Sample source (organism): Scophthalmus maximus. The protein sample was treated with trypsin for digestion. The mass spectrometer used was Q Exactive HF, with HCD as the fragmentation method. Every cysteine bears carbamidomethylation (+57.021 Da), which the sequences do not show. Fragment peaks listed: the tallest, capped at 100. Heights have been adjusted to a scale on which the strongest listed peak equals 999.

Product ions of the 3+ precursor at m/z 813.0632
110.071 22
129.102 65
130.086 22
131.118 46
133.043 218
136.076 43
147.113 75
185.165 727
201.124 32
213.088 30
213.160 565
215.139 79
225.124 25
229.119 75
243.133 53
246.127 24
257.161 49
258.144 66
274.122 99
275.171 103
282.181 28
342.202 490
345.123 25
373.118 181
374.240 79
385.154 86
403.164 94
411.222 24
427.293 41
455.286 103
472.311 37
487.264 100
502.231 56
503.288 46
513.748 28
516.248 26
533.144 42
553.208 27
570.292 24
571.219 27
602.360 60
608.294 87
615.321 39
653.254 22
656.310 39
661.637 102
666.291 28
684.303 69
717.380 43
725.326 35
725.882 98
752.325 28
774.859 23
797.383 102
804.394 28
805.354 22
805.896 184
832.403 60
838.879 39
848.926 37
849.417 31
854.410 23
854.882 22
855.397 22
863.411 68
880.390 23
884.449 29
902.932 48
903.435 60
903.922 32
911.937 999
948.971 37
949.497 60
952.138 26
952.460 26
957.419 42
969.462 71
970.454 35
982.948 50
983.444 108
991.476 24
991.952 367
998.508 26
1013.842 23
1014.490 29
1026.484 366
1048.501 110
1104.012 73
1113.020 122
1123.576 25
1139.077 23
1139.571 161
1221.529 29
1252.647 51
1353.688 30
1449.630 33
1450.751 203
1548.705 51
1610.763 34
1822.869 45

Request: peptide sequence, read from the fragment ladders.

The precursor ion at m/z 813.0632 carries charge 3+, so its neutral mass is 2436.168 Da.

y series read C-terminus first; origin at water plus a proton (19.018):
y1 147.113: +128.095 = K
y2 275.171: +128.058 = Q
y3 374.240: +99.069 = V
y4 503.288: +129.048 = E
y6 717.380: +214.092 = perhaps D + V (order unknown)
y7 832.403: +115.023 = D
y8 969.462: +137.059 = H
y9 1026.484: +57.022 = G
y10 1139.571: +113.087 = L/I
y11 1252.647: +113.076 = L/I
y12 1353.688: +101.041 = T
y13 1450.751: +97.063 = P
y? 1822.869: +372.118 = a stretch of undetermined residues
The gap from the last y ion to the whole peptide (MH+) is 614.31, which corresponds to a stretch of undetermined residues

Series: b; read from: N-terminus; start: a proton (1.007):
b2 213.160: +212.153 = perhaps L/I + V (order unknown)
b3 342.202: +129.042 = E
b4 455.286: +113.084 = L/I
b5 615.321: +160.035 = C(+57.02)

Partial sequence: [212.153 Da]ELC[372.118 Da]PTLLGHD[214.092 Da]EVQK. Leu and Ile weigh the same, so both are written L.

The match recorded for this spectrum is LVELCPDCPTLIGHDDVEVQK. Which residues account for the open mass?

212.153: LV, 212.152 by calculation
372.118: PDC(cam), 372.110 by calculation
214.092: DV, 214.095 by calculation
Whole peptide: calculated 2436.166 Da, measured 2436.168.

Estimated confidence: 0.99
Marked peaks: 911.94 [y(16)++] | 185.17 [a(2)+] | 213.16 [b(2)+] | 342.20 [b(3)+] | 991.95 [y(17)++] | 1026.48 [y(9)+] | 133.04 [immonium C(cam)] | 1450.75 [y(13)+] | 805.90 [y(14)++] | 373.12 [internal CPD] | 1139.57 [y(10)+] | 1113.02 [y(19)++] | 1048.50 [y(18)++] | 983.44 [y(17)-NH3++] | 455.29 [b(4)+] | 275.17 [y(2)+] | 797.38 [y(14)-NH3++] | 274.12 [internal LC] | 725.88 [y(13)++] | 403.16 [internal ELC] | 385.15 [internal ELC-H2O] | 215.14 [internal TL] | 374.24 [y(3)+] | 229.12 [internal VE] | 147.11 [y(1)+] | 1104.01 [y(19)-H2O++] | 969.46 [y(8)+] | 684.30 [internal PDCPTL] | 863.41 [y(15)++] | 258.14 [y(2)-NH3+] | 129.10 [y(1)-H2O+] | 832.40 [y(7)+] | 903.44 [y(16)-NH3++] | 502.23 [internal VELC] | 243.13 [internal EL] | 1252.65 [y(11)+] | 982.95 [y(17)-H2O++] | 257.16 [y(2)-H2O+] | 902.93 [y(16)-H2O++] | 503.29 [y(4)+] | 1822.87 [y(16)+] | 717.38 [y(6)+] | 533.14 [internal CPDC] | 427.29 [a(4)+] | 615.32 [b(5)+] | 201.12 [internal VE-CO] | 1353.69 [y(12)+] | 213.09 [internal PD] | 513.75 [y(9)++] | 571.22 [internal PDCPT] | 225.12 [internal EL-H2O] | 246.13 [internal LC-CO] | 570.29 [y(10)++] | 854.41 [y(15)-H2O++] | 110.07 [immonium H] | 130.09 [y(1)-NH3+]